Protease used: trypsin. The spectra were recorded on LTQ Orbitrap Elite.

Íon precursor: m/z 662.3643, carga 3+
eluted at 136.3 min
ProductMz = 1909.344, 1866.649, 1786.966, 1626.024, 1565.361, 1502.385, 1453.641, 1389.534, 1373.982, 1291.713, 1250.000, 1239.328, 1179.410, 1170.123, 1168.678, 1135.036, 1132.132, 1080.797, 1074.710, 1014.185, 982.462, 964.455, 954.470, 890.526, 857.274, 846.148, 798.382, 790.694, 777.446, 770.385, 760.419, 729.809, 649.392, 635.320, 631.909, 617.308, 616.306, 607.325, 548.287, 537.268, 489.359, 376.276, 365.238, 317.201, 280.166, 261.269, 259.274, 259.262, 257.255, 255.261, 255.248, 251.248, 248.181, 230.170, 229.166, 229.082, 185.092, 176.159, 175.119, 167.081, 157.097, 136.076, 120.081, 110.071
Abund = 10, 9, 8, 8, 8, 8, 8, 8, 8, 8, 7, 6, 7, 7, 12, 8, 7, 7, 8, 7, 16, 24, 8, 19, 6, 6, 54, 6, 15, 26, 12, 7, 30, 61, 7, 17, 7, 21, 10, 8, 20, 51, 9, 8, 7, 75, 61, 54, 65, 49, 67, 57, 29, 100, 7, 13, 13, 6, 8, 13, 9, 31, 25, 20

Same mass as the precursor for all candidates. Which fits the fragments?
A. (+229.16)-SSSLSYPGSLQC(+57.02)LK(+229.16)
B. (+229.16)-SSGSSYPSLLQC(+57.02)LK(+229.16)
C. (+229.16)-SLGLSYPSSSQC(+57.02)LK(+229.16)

(+229.16)-SSGSSYPSLLQC(+57.02)LK(+229.16) (B).

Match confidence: 99%
Assigned peaks: y1 +K(+229.16) (376.28), y2 +L (489.36), y3 +C(+57.02) (649.39), y4 +Q (777.45), y5 +L (890.53), b1 +(+229.16)-S (317.20), b4 +SGS (548.29), b5 +S (635.32), b6 +Y (798.38), b8 +PS (982.46), y4-NH3 (760.42), b5-H2O (617.31), b8-H2O (964.46), a5 (607.33), a6 (770.39), a8 (954.47), imm(Y) (136.08), cleaved tag (230.17)